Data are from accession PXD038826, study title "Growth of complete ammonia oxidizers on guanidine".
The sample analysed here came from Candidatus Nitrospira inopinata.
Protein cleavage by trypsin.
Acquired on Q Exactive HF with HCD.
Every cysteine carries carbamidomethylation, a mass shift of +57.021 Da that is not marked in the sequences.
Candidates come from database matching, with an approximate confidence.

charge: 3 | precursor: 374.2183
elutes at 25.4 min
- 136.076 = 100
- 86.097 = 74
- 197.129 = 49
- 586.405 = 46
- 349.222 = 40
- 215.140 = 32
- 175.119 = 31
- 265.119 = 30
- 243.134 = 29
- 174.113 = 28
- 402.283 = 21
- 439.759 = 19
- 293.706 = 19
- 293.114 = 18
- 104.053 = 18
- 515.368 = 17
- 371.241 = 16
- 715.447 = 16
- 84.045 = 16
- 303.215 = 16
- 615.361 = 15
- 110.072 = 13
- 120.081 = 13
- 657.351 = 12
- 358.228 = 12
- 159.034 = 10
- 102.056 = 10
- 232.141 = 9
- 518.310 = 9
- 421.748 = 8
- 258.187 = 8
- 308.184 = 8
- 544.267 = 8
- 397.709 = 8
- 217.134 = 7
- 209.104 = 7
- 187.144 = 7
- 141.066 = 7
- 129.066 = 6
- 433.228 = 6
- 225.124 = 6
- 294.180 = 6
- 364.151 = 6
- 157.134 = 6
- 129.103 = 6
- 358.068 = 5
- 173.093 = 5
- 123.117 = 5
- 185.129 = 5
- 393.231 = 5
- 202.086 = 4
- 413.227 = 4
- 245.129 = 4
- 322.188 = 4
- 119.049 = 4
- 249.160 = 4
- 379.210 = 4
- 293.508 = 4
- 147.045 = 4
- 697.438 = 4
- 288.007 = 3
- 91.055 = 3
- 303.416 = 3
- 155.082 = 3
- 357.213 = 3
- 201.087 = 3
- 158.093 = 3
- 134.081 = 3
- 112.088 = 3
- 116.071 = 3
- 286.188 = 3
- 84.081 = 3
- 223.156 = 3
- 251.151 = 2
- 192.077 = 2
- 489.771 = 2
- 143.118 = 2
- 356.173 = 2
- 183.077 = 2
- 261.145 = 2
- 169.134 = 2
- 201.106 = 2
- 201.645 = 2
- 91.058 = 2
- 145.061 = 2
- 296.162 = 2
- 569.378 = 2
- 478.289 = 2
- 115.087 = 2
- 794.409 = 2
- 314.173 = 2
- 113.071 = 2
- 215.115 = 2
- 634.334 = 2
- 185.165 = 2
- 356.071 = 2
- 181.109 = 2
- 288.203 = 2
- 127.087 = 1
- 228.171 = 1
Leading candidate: ELYEALVKR (prob. 99%)
Modifications: none
Calculated monoisotopic mass: 1119.6288 Da
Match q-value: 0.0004
Protein match: Hydroxylamine dehydrogenase (hao, A0A0S4KTM8)
Location: 47-55
Species: Candidatus Nitrospira
Precursor neutral mass: 1119.633 Da
Stretches of unproven order: E1-L2
Ions assigned:
mz,ion
84.045,imm E-H2O
84.081,imm K-NH3
86.097,imm L/I
102.056,a1
112.088,imm R-NH3
136.076,imm Y
157.134,int(AL-CO)
158.093,y1-NH3
173.093,int(EA-CO)
175.119,y1
183.077,int(EA-H2O)
185.129,int(AL)
201.087,int(EA)
201.645,y3^2
215.140,a2
225.124,b2-H2O
228.171,int(VK)
243.134,b2
258.187,y4^2
265.119,int(YE-CO)
286.188,y2-NH3
293.114,int(YE)
293.508,y7^3
293.706,y5^2
296.162,int(EAL-H2O)
303.215,y2
314.173,int(EAL)
349.222,y6-H2O^2
358.228,y6^2
364.151,int(YEA)
402.283,y3
439.759,y7^2
515.368,y4
569.378,y5-NH3
586.405,y5
697.438,y6-H2O
715.447,y6